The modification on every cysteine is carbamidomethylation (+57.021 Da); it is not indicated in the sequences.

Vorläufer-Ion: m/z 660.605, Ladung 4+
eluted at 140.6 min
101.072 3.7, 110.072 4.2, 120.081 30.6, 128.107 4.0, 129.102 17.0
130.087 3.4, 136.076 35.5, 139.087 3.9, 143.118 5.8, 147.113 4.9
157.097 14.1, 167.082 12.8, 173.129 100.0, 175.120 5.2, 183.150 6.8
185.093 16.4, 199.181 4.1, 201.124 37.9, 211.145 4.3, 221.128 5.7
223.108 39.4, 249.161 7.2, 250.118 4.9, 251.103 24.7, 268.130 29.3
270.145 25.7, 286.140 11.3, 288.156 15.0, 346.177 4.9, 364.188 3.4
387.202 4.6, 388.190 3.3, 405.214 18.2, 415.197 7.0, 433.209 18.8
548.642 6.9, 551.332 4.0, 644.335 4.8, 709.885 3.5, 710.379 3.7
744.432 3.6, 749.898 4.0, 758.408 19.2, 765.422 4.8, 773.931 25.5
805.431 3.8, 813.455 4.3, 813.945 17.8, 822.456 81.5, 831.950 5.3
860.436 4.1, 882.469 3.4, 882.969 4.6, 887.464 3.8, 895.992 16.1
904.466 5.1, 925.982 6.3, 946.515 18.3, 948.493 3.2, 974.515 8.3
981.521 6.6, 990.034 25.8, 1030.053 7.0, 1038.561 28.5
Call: SLSYIPSTFPPLRYLCSGSRPLK [0.99]
Mods: only the fixed ones
Chemical formula: C121H191N31O33S
Monoisotopic mass: 2638.3941 Da
Bonds covered: 11 of 22
Protein's organism: Homo sapiens
Precursor neutral mass: 2638.391 Da
Order not fixed by the main ion series: S1-L2, Y4-I5, P11-L15, S17-L22
Fragment matches: 120.081 imm F | 129.102 y1-H2O | 130.087 y1-NH3 | 136.076 imm Y | 147.113 y1 | 157.097 int PS-CO | 167.082 int PS-H2O | 173.129 a2 | 183.150 int IP-CO | 185.093 int PS | 201.124 b2 | 211.145 int IP | 223.108 int SY-CO | 251.103 int SY | 268.130 int PST-H2O | 270.145 b3-H2O | 286.140 int PST | 288.156 b3 | 346.177 int TFP | 364.188 int LSY | 433.209 b4-H2O | 548.642 y14+++ | 744.432 y7 | 765.422 y13-NH3++ | 773.931 y13++ | 813.455 y14-H2O++ | 813.945 y14-NH3++ | 822.456 y14++ | 895.992 y15++ | 904.466 y8 | 946.515 y16++ | 948.493 b16++ | 981.521 y17-NH3++ | 990.034 y17++ | 1030.053 y18-NH3++ | 1038.561 y18++

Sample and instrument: organism=Homo sapiens. Sample details: material: peripheral blood mononuclear cells; treatment: inflammatory stimulation; extract: nuclear proteins; method: Q Exactive LC-MS/MS. Protease used: trypsin. Fragmented by HCD.